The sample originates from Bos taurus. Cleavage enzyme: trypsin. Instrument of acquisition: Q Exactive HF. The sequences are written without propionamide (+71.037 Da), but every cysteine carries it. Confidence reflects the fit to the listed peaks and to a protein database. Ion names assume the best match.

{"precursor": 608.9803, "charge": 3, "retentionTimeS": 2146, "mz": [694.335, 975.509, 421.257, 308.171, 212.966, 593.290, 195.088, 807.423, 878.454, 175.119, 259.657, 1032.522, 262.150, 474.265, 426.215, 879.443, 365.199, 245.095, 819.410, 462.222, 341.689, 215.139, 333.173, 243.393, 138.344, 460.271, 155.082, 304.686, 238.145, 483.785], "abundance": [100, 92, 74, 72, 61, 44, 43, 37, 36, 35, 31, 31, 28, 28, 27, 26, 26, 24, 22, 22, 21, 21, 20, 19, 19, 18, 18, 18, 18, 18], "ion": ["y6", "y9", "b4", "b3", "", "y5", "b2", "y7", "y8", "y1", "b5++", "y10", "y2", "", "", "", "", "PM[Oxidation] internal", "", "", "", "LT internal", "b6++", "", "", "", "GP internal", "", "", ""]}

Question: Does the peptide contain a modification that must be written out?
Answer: Yes. To report: oxidation on M6.

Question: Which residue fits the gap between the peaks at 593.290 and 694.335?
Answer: gap=101.045; residue=threonine (T); residue mass=101.048

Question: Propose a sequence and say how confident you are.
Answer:
* GHIIPM[Oxidation]QGPALTTTESR - 98%

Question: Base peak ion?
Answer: It is y6 at m/z 694.335: the last 6 residues (TTTESR), charge 1+.

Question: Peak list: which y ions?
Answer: y1, y2, y5, y6, y7, y8, y9 and y10.